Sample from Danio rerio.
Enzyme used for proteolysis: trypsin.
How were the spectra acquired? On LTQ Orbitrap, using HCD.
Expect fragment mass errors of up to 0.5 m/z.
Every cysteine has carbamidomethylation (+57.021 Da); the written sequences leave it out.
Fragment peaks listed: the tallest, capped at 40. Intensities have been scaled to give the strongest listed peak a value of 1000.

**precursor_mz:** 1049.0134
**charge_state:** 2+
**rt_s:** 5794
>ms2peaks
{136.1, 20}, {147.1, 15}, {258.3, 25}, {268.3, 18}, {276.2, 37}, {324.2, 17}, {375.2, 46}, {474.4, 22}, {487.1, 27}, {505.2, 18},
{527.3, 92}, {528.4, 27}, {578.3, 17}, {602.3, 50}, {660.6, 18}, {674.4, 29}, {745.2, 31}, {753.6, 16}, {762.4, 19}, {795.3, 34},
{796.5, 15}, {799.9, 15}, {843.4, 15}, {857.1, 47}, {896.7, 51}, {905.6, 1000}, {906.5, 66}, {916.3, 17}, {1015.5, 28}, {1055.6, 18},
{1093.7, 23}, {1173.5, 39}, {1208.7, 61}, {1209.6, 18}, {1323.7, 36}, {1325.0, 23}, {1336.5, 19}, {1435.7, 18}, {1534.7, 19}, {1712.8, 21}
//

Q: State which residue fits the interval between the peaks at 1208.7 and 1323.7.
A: A gap of 115.0 fits aspartate (D), residue mass 115.0.

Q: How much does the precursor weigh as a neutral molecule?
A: Using (m/z − 1.00728) × 2, the mass is 2096.012 Da.

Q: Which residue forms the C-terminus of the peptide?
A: Lysine (K).

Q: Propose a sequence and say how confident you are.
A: WTPPEYDGGSLVTGYVVEK (0.99)

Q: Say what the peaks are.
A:
  136.1 imm. Y
  147.1 y_1+
  258.3 y_2-H2O+
  276.2 y_2+
  375.2 y_3+
  474.4 y_4+
  795.3 y_7+
  796.5 y_7+ iso1
  857.1 y_16++
  896.7 y_17-H2O++
  905.6 y_17++
  1208.7 y_12+
  1209.6 y_12+ iso1
  1323.7 y_13+
  1712.8 y_16+

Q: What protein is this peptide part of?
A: Titin isoform X1 (ttn.2, A0AC58GHF7), residues 22239 to 22257.

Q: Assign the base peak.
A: The ion at m/z 905.6 is y_17++, corresponding to the last 17 residues (PPEYDGGSLVTGYVVEK), charge 2+.

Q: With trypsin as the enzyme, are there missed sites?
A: The peptide contains none.